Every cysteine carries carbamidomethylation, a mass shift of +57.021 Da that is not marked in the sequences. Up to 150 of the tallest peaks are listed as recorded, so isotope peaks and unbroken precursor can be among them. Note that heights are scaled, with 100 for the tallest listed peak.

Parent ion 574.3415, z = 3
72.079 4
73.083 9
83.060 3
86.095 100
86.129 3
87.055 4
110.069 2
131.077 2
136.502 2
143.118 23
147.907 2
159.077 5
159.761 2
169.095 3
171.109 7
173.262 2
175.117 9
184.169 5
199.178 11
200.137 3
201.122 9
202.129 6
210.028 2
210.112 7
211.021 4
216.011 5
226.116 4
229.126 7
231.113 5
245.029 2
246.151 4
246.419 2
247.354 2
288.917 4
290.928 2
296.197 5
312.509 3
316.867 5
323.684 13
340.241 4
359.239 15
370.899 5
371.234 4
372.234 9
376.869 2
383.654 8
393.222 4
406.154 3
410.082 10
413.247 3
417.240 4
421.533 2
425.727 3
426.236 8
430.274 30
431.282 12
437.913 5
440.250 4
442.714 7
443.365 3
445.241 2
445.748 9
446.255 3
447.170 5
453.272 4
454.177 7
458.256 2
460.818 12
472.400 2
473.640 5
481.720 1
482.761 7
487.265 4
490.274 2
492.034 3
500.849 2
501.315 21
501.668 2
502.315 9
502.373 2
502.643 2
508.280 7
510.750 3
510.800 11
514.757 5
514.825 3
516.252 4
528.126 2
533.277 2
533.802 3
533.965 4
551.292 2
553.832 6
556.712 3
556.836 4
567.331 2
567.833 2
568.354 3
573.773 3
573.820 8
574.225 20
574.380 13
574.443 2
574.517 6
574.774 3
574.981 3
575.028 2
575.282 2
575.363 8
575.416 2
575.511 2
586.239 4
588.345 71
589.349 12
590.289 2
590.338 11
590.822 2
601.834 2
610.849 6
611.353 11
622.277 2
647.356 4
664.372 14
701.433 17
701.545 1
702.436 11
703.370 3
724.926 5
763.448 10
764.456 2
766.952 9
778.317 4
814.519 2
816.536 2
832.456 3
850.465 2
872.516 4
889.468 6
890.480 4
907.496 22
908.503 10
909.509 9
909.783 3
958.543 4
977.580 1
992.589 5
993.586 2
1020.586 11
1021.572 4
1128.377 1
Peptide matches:
* [Carbamyl]-IVHGTLVSGLISAALAR (0.80)
* another sequence or form (0.20)
Neutral mass: 1720.003 Da
Ions assigned:
175.117,y1
246.151,y2
359.239,y3
430.274,y4
501.315,y5
588.345,y6
701.433,y7
814.519,y8
393.222,b3
551.292,b5
664.372,b6
763.448,b7
850.465,b8
907.496,b9
1020.586,b10
510.800,b10^2
567.331,b11^2
610.849,b12^2
229.126,y2-NH3
413.247,y4-NH3
724.926,y15-NH3^2
533.277,b5-H2O
323.684,b6-H2O^2
832.456,b8-H2O
445.241,b9-H2O^2
992.589,a10
159.077,int(GT)
201.122,int(IS)
72.079,immonium V
86.095,immonium L/I
110.069,immonium H
502.315,y5 iso1
567.833,b11^2 iso1
589.349,y6 iso1
702.436,y7 iso1
764.456,b7 iso1
908.503,b9 iso1
909.509,b9 iso2
993.586,a10 iso1

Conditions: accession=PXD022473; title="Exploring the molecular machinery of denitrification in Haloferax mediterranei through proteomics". Source species: Haloferax mediterranei ATCC 33500. Proteolysis: trypsin. Fragmentation was done with CID.